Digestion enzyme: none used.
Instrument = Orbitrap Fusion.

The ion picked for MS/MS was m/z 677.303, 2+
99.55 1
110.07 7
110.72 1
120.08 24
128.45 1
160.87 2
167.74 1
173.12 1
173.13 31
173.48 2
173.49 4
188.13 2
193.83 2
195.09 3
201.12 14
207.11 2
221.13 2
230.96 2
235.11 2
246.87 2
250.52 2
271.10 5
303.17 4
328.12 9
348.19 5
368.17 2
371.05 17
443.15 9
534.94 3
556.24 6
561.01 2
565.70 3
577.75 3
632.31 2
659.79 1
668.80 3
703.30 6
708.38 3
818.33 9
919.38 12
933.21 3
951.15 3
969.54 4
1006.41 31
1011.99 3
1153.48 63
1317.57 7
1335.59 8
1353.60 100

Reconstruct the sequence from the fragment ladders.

Precursor m/z 677.303, charge 2+, neutral mass 1352.591 Da.

We read the y series from the C-terminus, starting from water plus a proton (19.018):
y2 271.10: +252.08 = perhaps D + H (order unknown)
y3 328.12: +57.02 = G
y4 443.15: +115.03 = D
y5 556.24: +113.09 = L/I
y6 703.30: +147.06 = F
y7 818.33: +115.03 = D
y8 919.38: +101.05 = T
y9 1006.41: +87.03 = S
y10 1153.48: +147.07 = F
End of the y ladder to MH+: 200.12 = perhaps L/I + S, or T + V (order unknown)

The b ladder begins at 1.007 (a proton) and is read from the N-terminus:
b2 201.12: +200.11 = perhaps L/I + S, or T + V (order unknown)
b3 348.19: +147.07 = F

From these steps alone: [200.11 Da]FSTDFLDG[252.08 Da]. I and L are not distinguished.

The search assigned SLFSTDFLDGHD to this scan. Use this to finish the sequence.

SL weighs 200.116, for the gap of 200.11.
HD weighs 252.086, for the gap of 252.08.
Its calculated mass is 1352.588 Da, and the precursor gives 1352.591.

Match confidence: firm, 99%
Fragment annotation:
1353.60,p
1153.48,y10
1006.41,y9
173.13,a2
120.08,imm F
201.12,b2
919.38,y8
443.15,y4
818.33,y7
328.12,y3
110.07,imm H
556.24,y5
703.30,y6
271.10,y2
348.19,b3
195.09,internal GH
235.11,internal FS
207.11,internal FS-CO